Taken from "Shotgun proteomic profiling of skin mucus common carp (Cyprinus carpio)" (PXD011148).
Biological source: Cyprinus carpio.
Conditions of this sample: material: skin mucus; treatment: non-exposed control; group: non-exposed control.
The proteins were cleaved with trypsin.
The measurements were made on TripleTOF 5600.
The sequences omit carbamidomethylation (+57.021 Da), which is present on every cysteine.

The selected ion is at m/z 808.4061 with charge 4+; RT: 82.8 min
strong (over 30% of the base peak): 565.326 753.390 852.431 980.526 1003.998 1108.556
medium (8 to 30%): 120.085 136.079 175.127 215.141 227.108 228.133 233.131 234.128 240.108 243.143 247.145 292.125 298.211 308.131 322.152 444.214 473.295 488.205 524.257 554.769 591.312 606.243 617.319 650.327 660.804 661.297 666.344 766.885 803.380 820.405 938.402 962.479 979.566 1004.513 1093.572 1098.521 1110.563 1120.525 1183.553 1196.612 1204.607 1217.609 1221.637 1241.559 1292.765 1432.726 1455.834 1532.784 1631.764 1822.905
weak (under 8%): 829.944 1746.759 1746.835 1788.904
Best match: STPTHHGYGGLPDLVVDPYMIQVSTYVQR
Confidence: 0.90
Lower-ranked matches: none found
Mods: none
Formula: C145H220N38O44S
Theoretical neutral mass: 3229.5866 Da
Precursor error: +2.7 ppm
Cleavages seen: 10 of 28
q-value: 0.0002
Precursor neutral mass: 3229.595 Da
Order taken from the database: S1-H6, G7-G9, G10-L11, P12-D13, L14-V15, V16-D17, P18-Y19, M20-I21, Q22-V23, T25-R29
Assignments: y5+ 666.344, y6+ 753.390, y8+ 980.526, b6+ 661.297, b9+ 938.402, b11++ 554.769, b13++ 660.804, b15++ 766.885, b17+ 1746.835, b19++ 1003.998, y17-H2O++ 1004.513, b6-H2O++ 322.152, internal GGL 228.133, immonium Y 136.079